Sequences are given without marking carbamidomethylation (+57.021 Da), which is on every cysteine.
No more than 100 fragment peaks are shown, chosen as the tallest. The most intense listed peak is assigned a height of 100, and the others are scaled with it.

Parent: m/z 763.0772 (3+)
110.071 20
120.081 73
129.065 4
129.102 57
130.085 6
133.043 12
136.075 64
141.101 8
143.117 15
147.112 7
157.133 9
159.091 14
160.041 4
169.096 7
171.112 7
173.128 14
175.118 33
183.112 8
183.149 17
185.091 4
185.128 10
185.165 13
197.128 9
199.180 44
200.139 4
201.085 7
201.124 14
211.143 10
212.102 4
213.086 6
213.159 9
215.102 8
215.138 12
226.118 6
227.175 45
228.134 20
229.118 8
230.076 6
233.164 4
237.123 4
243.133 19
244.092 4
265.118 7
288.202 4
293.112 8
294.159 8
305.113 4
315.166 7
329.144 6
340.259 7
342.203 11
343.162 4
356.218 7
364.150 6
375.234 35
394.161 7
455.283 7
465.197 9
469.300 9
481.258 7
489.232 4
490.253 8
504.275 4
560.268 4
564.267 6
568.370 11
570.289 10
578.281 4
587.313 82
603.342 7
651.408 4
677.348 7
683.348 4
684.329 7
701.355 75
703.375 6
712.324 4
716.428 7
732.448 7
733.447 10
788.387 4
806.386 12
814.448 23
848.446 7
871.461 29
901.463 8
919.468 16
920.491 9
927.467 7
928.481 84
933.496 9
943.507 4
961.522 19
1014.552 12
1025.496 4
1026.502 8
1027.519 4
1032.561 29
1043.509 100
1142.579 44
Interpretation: LLLEVTYEAIVDGGINPDSLR
Estimated probability: 99%
Alternative assignments: none close
Mods: none; Chemical formula: C102H167N25O34; Monoisotopic mass: 2286.2107 Da; Matched intensity: 69%; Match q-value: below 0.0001; Order not fixed by the main ion series: T6-E8, G14-I15, P17-D18
Explained peaks:
175.12: y1+
288.20: y2+
375.23: y3+
587.31: y5+
294.16: y5++
701.36: y6+
871.46: y8+
928.48: y9+
1043.51: y10+
1142.58: y11+
227.18: b2+
340.26: b3+
469.30: b4+
568.37: b5+
961.52: b8+
1032.56: b9+
237.12: y4-NH3++
570.29: y5-NH3+
683.35: y6-H2O+
684.33: y6-NH3+
1025.50: y10-H2O+
651.41: b6-H2O+
943.51: b8-H2O+
1014.55: b9-H2O+
199.18: a2+
143.12: internal GI-CO
157.13: internal AI-CO
171.11: internal GI
173.13: internal VT-CO
183.11: internal VT-H2O
185.09: internal PD-CO
185.13: internal AI
185.17: internal IV-CO
200.14: internal IN-CO
201.09: internal EA
201.12: internal VT
212.10: internal NP
213.09: internal PD
213.16: internal IV
215.10: internal VD
215.14: internal LE-CO
228.13: internal IN
229.12: internal EV
230.08: internal DGG
243.13: internal LE
265.12: internal TY
293.11: internal YE
329.14: internal VDGG
342.20: internal LEV
343.16: internal DGGI
356.22: internal LLE
364.15: internal YEA
394.16: internal TYE
455.28: internal LLEV
465.20: internal TYEA
136.08: imm. Y

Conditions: Sample organism: Homo sapiens. Sample details: strain: LN308 glioblastoma cell line; material: conditioned medium (secretome); medium: serum-free DMEM; extract: ethanol-precipitated proteins, tryptic digest. The proteins were cleaved with trypsin. Peptides were fragmented with HCD and the spectra were recorded on Q Exactive.